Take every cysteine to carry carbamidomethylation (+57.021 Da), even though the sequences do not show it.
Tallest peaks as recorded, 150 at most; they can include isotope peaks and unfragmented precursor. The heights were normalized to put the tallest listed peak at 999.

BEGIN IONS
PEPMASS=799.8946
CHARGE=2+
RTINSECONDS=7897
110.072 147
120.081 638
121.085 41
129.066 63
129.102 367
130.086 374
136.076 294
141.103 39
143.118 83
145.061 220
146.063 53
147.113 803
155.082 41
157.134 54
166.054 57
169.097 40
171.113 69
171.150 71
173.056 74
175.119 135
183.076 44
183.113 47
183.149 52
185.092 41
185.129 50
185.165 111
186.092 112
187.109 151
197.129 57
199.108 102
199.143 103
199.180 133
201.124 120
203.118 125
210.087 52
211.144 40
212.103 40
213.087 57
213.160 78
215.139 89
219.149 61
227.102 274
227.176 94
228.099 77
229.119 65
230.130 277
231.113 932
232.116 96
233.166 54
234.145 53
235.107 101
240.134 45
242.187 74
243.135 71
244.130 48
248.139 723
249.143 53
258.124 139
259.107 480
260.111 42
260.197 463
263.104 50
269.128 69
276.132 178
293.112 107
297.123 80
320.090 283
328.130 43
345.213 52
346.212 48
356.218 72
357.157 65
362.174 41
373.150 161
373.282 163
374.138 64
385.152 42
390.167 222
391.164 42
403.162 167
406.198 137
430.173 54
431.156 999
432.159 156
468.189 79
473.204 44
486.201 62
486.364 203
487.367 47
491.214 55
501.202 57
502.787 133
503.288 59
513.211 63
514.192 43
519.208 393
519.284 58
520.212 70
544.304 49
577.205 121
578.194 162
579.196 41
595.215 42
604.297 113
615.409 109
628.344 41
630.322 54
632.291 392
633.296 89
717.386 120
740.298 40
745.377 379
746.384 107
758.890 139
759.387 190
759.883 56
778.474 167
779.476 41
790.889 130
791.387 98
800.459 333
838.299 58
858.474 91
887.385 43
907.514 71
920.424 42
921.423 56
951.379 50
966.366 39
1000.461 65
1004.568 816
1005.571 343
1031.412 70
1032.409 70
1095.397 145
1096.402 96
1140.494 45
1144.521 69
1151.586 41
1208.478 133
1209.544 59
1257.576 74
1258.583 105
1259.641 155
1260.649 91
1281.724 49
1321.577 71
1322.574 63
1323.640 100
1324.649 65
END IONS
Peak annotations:
y1+ +K 147.113
y2+ +I 260.197
y3+ +L 373.282
y4+ +L 486.364
y5+ +E 615.409
y6+ +Y 778.474
y7+ +E 907.514
y8+ +P 1004.568
y8++ 502.787
y11+ +N(deam)GM(ox) 1323.640
b2+ +QF 276.132
b3+ +N(deam) 391.164
b5+ +GM(ox) 595.215
y1-H2O+ 129.102
y1-NH3+ 130.086
y2-H2O+ 242.187
b2-H2O+ 258.124
b2-NH3+ 259.107
b3-H2O+ 373.150
b3-NH3+ 374.138
b4-H2O+ 430.173
b4-NH3+ 431.156
b5-H2O+ 577.205
b5-NH3+ 578.194
b8-H2O+ 966.366
b11-H2O+ 1321.577
a2+ 248.139
precursor-H2O++ 790.889
internal N(deam)G-CO 145.061
internal N(deam)G 173.056
internal PE-CO 199.108
internal LL-CO 199.180
internal EL-CO 215.139
internal PE 227.102
internal LL 227.176
internal FN(deam)-CO 235.107
internal EL 243.135
internal FN(deam) 263.104
internal EY 293.112
internal N(deam)GM(ox) 320.090
internal ELL 356.218
internal PEY 390.167
internal YEL 406.198
internal PEYE 519.208
internal YELL 519.284
internal PEYEL 632.291
internal PEYELL 745.377
immonium F 120.081
immonium Y 136.076
immonium F M+1 121.085
internal N(deam)G-CO M+1 146.063
a2+ M+1 249.143
b2-NH3+ M+1 260.111
b4-NH3+ M+1 432.159
y4+ M+1 487.367
y8++ M+1 503.288
internal PEYE M+1 520.212
b5-NH3+ M+1 579.196
internal PEYEL M+1 633.296
internal PEYELL M+1 746.384
y6+ M+1 779.476
precursor-H2O++ M+1 791.387
y8+ M+1 1005.571
b11-H2O+ M+1 1322.574
y11+ M+1 1324.649
Peptide call: QFN(deam)GM(ox)PEYELLIK, 0.98
Elemental formula: C73H111N15O23S
Theoretical neutral mass: 1597.7698 Da
Matched intensity: 63%
Bond coverage: 10 of 12
From protein: Vitellogenin-2 (vit-2, P05690)
Organism: Caenorhabditis elegans
Neutral mass: 1597.775 Da
Order not fixed by the main ion series: Q1-F2, G4-M5

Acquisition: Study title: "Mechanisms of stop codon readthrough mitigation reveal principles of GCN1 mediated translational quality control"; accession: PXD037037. Organisms in this study: Caenorhabditis elegans and Homo sapiens. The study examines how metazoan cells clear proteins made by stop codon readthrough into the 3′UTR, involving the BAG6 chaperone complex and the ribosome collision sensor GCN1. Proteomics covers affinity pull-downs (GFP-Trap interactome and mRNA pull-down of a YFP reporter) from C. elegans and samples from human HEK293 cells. Digested with trypsin. Tandem mass spectra were obtained on Q Exactive HF by means of HCD fragmentation.